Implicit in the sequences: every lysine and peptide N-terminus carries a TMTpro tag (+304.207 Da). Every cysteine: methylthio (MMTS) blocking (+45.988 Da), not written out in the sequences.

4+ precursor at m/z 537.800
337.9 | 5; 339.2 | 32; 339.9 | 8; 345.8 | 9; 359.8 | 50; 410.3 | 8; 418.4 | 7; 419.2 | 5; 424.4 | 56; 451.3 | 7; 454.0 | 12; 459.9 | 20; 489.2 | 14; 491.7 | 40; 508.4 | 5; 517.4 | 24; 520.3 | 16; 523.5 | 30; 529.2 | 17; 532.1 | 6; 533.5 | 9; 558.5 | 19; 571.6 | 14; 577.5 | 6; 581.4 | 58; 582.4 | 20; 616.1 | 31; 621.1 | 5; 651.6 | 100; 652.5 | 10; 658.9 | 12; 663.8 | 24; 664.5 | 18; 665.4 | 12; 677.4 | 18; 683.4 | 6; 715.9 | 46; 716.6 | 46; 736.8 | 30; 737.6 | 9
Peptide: LYHEADKTYMLR - confident, 99%
Modified residues: only the fixed ones
Calculated monoisotopic mass: 2147.1694 Da
Bonds covered: 8 of 11
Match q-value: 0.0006
From protein: TIP41-like protein (TIPRL, O75663)
Location: 201-212
Protein's organism: Homo sapiens
Labelled peaks: 359.8 (b3(2+)), 418.4 (b1), 424.4 (b4(2+)), 459.9 (b5(2+)), 508.4 (b6-18(2+)), 533.5 (prec-18(4+)), 558.5 (y6(2+)), 581.4 (b2), 616.1 (y7(2+)), 651.6 (y8(2+)), 658.9 (b11(3+)), 683.4 (y5), 715.9 (y9(2+))

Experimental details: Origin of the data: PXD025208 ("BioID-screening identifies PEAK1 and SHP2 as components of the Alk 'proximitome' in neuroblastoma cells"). This one is from Homo sapiens. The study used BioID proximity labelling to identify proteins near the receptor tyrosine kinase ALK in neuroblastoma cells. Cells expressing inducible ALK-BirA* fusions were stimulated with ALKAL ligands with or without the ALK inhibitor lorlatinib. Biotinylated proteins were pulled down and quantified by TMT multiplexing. Sample conditions: strain: neuroblastoma cell line expressing inducible ALK-BirA*; material: cells; extract: streptavidin pull-down of biotinylated proteins. Proteolysis: trypsin. These are CID spectra acquired on Orbitrap Fusion Lumos. Expect fragment mass errors of up to 0.5 m/z.